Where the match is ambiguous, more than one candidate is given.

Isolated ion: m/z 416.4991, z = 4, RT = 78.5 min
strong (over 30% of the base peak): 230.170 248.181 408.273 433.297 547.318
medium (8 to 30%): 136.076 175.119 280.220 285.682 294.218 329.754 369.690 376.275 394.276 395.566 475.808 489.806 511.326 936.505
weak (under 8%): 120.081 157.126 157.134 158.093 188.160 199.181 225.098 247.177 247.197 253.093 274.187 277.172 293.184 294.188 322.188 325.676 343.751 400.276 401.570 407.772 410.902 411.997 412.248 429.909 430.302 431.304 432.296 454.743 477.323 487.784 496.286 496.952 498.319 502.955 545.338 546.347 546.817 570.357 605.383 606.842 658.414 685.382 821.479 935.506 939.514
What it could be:
1. (+229.16)-K(+229.16)VEYDHGK(+229.16) (confident)
Molecular formula: C67[13C]12H126N15[15N]3O20; Monoisotopic mass: 1661.9709 Da; Matched intensity: 61%; Backbone bonds with an ion: 7 of 7; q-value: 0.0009; Protein match: CD109 antigen (CD109, Q6YHK3); Stretches of unproven order: none
Peak identities:
m/z 136.076: immonium Y
m/z 225.098: internal-DH-CO
m/z 230.170: tag ion
m/z 253.093: internal-DH
m/z 277.172: y3-NH3^2
m/z 285.682: y3^2
m/z 294.218: b1^2
m/z 343.751: b2^2
m/z 376.275: y1
m/z 408.273: b3^2
m/z 410.902: b6^3
m/z 411.997: p-H2O^4
m/z 412.248: p-H2O^4 isotope
m/z 429.909: b7^3
m/z 433.297: y2
m/z 489.806: b4^2
m/z 547.318: b5^2
m/z 570.357: y3
m/z 606.842: b6-H2O^2
m/z 685.382: y4

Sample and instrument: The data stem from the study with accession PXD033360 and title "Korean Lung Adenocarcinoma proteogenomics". Species of origin: Homo sapiens. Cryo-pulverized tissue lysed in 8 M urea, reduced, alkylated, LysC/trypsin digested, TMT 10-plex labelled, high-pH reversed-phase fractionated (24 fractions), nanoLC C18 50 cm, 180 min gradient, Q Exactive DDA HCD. Peptides were generated by digestion with trypsin. MS instrument: Q Exactive | fragmentation: HCD.